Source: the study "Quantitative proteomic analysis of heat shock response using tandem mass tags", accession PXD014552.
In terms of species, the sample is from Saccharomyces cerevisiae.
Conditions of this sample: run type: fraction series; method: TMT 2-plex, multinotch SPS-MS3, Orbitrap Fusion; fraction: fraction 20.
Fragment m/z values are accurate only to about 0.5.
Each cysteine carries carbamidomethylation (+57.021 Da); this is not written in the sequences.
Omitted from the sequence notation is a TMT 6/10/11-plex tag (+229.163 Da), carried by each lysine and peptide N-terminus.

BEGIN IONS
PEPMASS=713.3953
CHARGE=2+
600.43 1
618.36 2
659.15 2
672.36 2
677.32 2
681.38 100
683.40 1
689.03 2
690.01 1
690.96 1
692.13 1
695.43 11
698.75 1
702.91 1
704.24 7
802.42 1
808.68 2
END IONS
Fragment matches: nothing assigned
Best hit: none found